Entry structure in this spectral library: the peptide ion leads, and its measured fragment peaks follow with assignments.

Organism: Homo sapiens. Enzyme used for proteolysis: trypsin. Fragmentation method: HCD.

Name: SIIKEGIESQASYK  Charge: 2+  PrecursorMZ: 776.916
129.103|95(y1-18) 136.076|15(Imm-Y) 147.113|15(y1) 173.129|56(a2) 201.124|74(b2) 240.135|8 242.187|52(int IK) 244.094|8
310.177|20(y2) 314.208|22(b3) 353.219|7 371.230|9(b7^2) 397.209|26(y3) 407.156|8 428.251|8(int IKEG) 468.247|22(y4)
536.201|21 553.336|14(b5-18) 571.347|33(b5) 596.307|7(y5) 597.301|7 620.317|64(y11^2) 628.371|9(b6) 647.272|10
664.295|9 675.265|7 676.858|47(y12^2) 683.337|27(y6) 692.290|15 759.370|13 760.354|17 767.906|9(precursor-18^2)
768.416|13 812.379|32(y7) 925.464|12(y8) 982.487|88(y9) 1093.517|17(y10-18) 1111.530|100(y10) 1239.626|46(y11) 1352.715|14(y12)
Confidence in the match: 99%

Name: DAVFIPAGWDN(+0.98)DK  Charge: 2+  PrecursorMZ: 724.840
102.056|3 120.081|11(Imm-F) 129.102|7(y1-18) 136.062|2 136.076|3 147.113|3(y1) 157.134|2 159.076|4(a2)
175.810|2 187.072|34(b2) 219.150|3(int VF-28) 224.114|4 233.165|4(int FI-28) 241.118|7 247.145|7(int VF) 252.076|2
258.145|3(a3) 261.160|3(int FI) 262.139|4(y2) 286.140|79(b3) 331.864|2 377.168|4(y3) 428.036|2 433.209|44(b4)
447.225|3 492.193|4(y4) 508.282|3 527.226|10(int PAGWD) 546.294|3(b5) 642.251|14(int PAGWDN(+0.98)) 676.813|8 735.294|4(y6)
806.332|3(y7) 885.376|3(y8-18) 903.385|100(y8) 936.487|2 1016.467|16(y9) 1072.836|2 1163.532|20(y10) 1262.838|3
Confidence in the match: 99%